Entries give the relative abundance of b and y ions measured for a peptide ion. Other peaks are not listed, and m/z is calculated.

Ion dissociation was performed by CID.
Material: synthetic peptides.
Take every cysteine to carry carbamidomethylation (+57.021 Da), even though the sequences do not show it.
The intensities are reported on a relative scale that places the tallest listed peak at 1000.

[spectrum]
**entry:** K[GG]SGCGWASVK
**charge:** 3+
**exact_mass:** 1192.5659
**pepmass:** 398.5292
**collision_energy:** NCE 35
147.113 : 100 "y1"
194.103 : 20 "b3^2+"
202.629 : 110 "y4^2+"
246.181 : 60 "y2"
274.118 : 170 "b4^2+"
295.668 : 220 "y5^2+"
302.629 : 160 "b5^2+"
324.179 : 170 "y6^2+"
330.177 : 150 "b2"
333.213 : 400 "y3"
387.199 : 390 "b3"
404.250 : 1000 "y4"
431.187 : 300 "b7^2+"
432.705 : 160 "y8^2+"
474.703 : 60 "b8^2+"
476.221 : 50 "y9^2+"
524.237 : 90 "b9^2+"
547.229 : 230 "b4"
590.330 : 240 "y5"
604.251 : 310 "b5"
647.351 : 280 "y6"
790.330 : 30 "b6"

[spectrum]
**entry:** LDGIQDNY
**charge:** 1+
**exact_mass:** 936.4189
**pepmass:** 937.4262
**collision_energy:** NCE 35
286.140 : 10 "b3"
296.124 : 30 "y2"
399.224 : 70 "b4"
411.151 : 100 "y3"
527.282 : 280 "b5"
539.210 : 90 "y4"
642.309 : 930 "b6"
652.294 : 10 "y5"
756.352 : 1000 "b7"
824.342 : 110 "y7"

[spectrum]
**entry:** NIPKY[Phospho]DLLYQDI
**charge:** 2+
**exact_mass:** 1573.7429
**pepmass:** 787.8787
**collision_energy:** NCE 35
228.134 : 10 "b2"
375.187 : 40 "y3"
453.282 : 10 "b4"
519.257 : 20 "b8^2+"
538.251 : 70 "y4"
600.789 : 40 "b9^2+"
651.335 : 50 "y5"
664.818 : 160 "b10^2+"
674.315 : 1000 "y10^2+"
696.312 : 20 "b5"
722.331 : 250 "b11^2+"
730.857 : 150 "y11^2+"
764.419 : 70 "y6"
811.339 : 20 "b6"
924.423 : 10 "b7"
1037.507 : 110 "b8"
1122.475 : 20 "y8"
1200.570 : 150 "b9"
1328.629 : 40 "b10"
1347.623 : 340 "y10"

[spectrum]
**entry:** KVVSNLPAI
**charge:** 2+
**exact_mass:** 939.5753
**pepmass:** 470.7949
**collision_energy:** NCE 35
203.139 : 30 "y2"
228.171 : 30 "b2"
300.192 : 920 "y3"
321.203 : 20 "b6^2+"
327.239 : 250 "b3"
369.729 : 220 "b7^2+"
405.248 : 350 "b8^2+"
413.276 : 280 "y4"
414.271 : 140 "b4"
527.319 : 30 "y5"
528.314 : 130 "b5"
614.351 : 240 "y6"
641.398 : 1000 "b6"
713.419 : 330 "y7"
738.451 : 30 "b7"
809.488 : 400 "b8"

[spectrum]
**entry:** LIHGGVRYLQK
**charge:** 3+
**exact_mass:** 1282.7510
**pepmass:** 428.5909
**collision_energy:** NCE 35
227.175 : 40 "b2"
364.234 : 40 "b3"
460.769 : 160 "y8^2+"
505.301 : 10 "b9^2+"
529.299 : 1000 "y9^2+"
569.330 : 60 "b10^2+"
585.841 : 70 "y10^2+"

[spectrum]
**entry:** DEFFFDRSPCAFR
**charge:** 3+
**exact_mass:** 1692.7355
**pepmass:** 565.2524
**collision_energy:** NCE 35
245.077 : 200 "b2"
325.658 : 100 "y5^2+"
369.174 : 20 "y6^2+"
392.145 : 160 "b3"
393.224 : 50 "y3"
447.224 : 40 "y7^2+"
479.209 : 30 "b7^2+"
504.738 : 190 "y8^2+"
522.725 : 50 "b8^2+"
539.214 : 120 "b4"
553.255 : 90 "y4"
578.272 : 380 "y9^2+"
650.308 : 80 "y5"
651.806 : 760 "y10^2+"
686.282 : 30 "b5"
725.340 : 1000 "y11^2+"
737.340 : 20 "y6"
801.309 : 10 "b6"
1044.442 : 30 "b8"

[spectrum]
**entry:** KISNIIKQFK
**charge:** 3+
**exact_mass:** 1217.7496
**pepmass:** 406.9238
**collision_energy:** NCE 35
489.293 : 444 "y8^2+"
536.829 : 167 "b9^2+"
545.835 : 1000 "y9^2+"
550.335 : 278 "y4"
556.345 : 111 "b5"
663.419 : 111 "y5"

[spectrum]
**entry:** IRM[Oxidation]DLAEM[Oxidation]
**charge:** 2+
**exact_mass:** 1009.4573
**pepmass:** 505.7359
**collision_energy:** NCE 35
166.053 : 270 "y1"
270.192 : 50 "b2"
295.096 : 190 "y2"
358.692 : 20 "b6^2+"
366.133 : 220 "y3"
417.228 : 40 "b3"
423.213 : 80 "b7^2+"
449.194 : 30 "y7^2+"
479.217 : 80 "y4"
532.255 : 80 "b4"
594.244 : 30 "y5"
645.339 : 530 "b5"
716.376 : 870 "b6"
741.279 : 60 "y6"
845.419 : 1000 "b7"
897.380 : 20 "y7"

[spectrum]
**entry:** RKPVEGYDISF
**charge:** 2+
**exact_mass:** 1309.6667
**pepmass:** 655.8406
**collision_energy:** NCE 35
253.118 : 240 "y2"
285.203 : 60 "b2"
334.198 : 20 "b6^2+"
366.202 : 60 "y3"
382.256 : 20 "b3"
473.243 : 750 "b8^2+"
481.325 : 190 "b4"
529.785 : 800 "b9^2+"
573.301 : 1000 "b10^2+"
577.790 : 20 "y10^2+"
610.367 : 280 "b5"
644.293 : 70 "y5"
667.389 : 50 "b6"
701.314 : 40 "y6"
830.357 : 220 "y7"
929.425 : 20 "y8"
945.479 : 370 "b8"
1026.478 : 70 "y9"
1058.563 : 340 "b9"
1145.595 : 60 "b10"

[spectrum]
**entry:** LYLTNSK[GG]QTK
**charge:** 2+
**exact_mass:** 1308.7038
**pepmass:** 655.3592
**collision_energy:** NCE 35
248.160 : 80 "y2"
277.155 : 360 "b2"
376.219 : 90 "y3"
390.239 : 160 "b3"
410.220 : 30 "y6^2+"
460.743 : 90 "y7^2+"
491.286 : 140 "b4"
517.285 : 1000 "y8^2+"
531.783 : 40 "b8^2+"
582.306 : 80 "b9^2+"
598.817 : 950 "y9^2+"
605.329 : 110 "b5"
618.357 : 110 "y4"
692.361 : 20 "b6"
705.389 : 240 "y5"
819.432 : 340 "y6"
920.480 : 700 "y7"
934.499 : 70 "b7"
1033.564 : 350 "y8"
1062.558 : 100 "b8"
1163.605 : 150 "b9"
1196.627 : 40 "y9"

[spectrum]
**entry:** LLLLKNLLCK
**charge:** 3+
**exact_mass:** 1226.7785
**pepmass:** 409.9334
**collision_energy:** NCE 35
147.113 : 20 "y1"
227.175 : 260 "b2"
267.159 : 20 "y4^2+"
307.143 : 60 "y2"
340.259 : 110 "b3"
348.244 : 90 "b6^2+"
388.228 : 240 "y6^2+"
420.228 : 210 "y3"
444.770 : 180 "y7^2+"
453.344 : 100 "b4"
461.328 : 20 "b8^2+"
501.312 : 1000 "y8^2+"
533.312 : 190 "y4"
541.344 : 20 "b9^2+"
557.854 : 210 "y9^2+"
695.481 : 40 "b6"
775.449 : 20 "y6"
808.565 : 10 "b7"

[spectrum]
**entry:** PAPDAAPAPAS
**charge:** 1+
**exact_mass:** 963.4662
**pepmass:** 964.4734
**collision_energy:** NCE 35
274.140 : 40 "y3"
381.177 : 50 "b4"
442.230 : 350 "y5"
452.214 : 70 "b5"
513.267 : 140 "y6"
523.251 : 550 "b6"
584.304 : 50 "y7"
620.304 : 30 "b7"
691.341 : 770 "b8"
699.331 : 10 "y8"
788.394 : 50 "b9"
796.384 : 1000 "y9"
859.431 : 440 "b10"
867.421 : 50 "y10"

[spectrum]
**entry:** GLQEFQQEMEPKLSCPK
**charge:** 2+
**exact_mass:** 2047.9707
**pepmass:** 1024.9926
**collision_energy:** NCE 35
404.196 : 60 "y3"
428.214 : 40 "b4"
479.755 : 10 "y8^2+"
491.228 : 100 "y4"
575.282 : 50 "b5"
604.312 : 100 "y5"
703.341 : 50 "b6"
732.407 : 40 "y6"
737.855 : 30 "y12^2+"
811.389 : 230 "y13^2+"
829.460 : 1000 "y7"
831.400 : 130 "b7"
875.911 : 140 "y14^2+"
903.413 : 20 "b15^2+"
939.940 : 180 "y15^2+"
951.940 : 10 "b16^2+"
958.503 : 270 "y8"
960.442 : 130 "b8"
1089.543 : 280 "y9"
1091.483 : 120 "b9"
1218.586 : 270 "y10"
1220.525 : 260 "b10"
1346.644 : 200 "y11"
1445.673 : 10 "b12"
1474.703 : 120 "y12"
1558.757 : 80 "b13"
1621.771 : 50 "y13"
1645.789 : 40 "b14"
1750.814 : 20 "y14"
1805.820 : 60 "b15"